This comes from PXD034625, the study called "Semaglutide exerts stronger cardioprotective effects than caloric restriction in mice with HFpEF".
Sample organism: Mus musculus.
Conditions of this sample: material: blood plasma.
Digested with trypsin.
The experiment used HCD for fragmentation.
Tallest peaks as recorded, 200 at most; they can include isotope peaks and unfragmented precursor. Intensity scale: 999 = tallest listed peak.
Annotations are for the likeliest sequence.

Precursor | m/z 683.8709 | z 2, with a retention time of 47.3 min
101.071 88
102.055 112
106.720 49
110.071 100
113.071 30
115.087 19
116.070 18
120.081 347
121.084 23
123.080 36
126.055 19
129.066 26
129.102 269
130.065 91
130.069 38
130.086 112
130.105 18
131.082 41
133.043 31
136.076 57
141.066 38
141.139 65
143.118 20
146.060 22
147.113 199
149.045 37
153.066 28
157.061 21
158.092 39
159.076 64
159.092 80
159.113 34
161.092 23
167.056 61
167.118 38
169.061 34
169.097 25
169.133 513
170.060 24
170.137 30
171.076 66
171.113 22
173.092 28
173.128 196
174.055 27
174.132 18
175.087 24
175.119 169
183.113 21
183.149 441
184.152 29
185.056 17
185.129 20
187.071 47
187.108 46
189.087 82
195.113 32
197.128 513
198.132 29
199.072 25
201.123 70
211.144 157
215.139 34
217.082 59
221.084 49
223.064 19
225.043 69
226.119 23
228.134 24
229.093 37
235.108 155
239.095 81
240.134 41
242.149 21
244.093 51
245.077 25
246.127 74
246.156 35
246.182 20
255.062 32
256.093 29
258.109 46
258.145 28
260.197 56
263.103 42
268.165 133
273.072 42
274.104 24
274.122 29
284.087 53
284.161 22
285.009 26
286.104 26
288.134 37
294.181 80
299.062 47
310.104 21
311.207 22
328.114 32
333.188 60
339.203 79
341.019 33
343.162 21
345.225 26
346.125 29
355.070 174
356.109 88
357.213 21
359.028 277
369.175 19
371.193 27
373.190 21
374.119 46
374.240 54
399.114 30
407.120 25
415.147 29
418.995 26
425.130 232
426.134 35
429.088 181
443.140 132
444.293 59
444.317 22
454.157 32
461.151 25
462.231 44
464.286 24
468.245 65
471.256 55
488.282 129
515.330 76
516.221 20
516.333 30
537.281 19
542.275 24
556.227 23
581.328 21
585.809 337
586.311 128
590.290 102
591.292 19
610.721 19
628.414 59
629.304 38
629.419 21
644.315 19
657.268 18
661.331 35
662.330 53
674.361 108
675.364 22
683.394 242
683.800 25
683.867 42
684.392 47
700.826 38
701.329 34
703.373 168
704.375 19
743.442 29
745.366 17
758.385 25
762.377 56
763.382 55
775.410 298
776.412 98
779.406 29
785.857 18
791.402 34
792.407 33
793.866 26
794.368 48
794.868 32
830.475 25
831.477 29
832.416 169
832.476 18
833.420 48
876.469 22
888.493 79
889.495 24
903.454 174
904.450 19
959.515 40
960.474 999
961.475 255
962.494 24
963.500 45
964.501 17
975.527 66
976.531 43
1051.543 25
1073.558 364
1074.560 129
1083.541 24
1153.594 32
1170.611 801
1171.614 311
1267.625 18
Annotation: 960.474 y9, 1170.611 y11, 169.133 a2, 197.128 b2, 183.149 PL-28 internal, 1073.558 y10, 585.809 y11^2+, 1171.614 y11 iso1, 961.475 y9 iso1, 903.454 y8, 832.416 y7, 175.119 y1, 703.373 y6, 211.144 PL internal, 268.165 PLG internal, 1074.560 y10 iso1, 586.311 y11^2+ iso1, 102.055 imm. E, 590.290 y5, 101.071 imm. Q, 189.087 ES-28 internal, 294.181 b3, 339.203 APLG internal, 468.245 PLGAE internal, 159.076 SA internal, 333.188 y3, 217.082 ES internal, 833.420 y7 iso1, 258.109 QE internal, 462.231 y4, 683.867 precursor^2+, 131.082 SA-28 internal, 158.092 y1-17, 141.066 SA-18 internal, 246.156 y2, 1153.594 y11-17, 170.137 a2 iso1, 198.132 b2 iso1, 184.152 PL-28 internal iso1, 371.193 ELQ internal, 129.066 GA internal, 169.097 AP internal, 199.072 ES-18 internal, 464.286 b5, 171.113 LG internal, 242.149 LQ internal, 581.328 PLGAEL internal, 143.118 LG-28 internal, 537.281 y10^2+, 904.450 y8 iso1, 591.292 y5 iso1, 704.375 y6 iso1
Candidate: [+26.0157]-VAPLGAELQESAR
How sure: 80%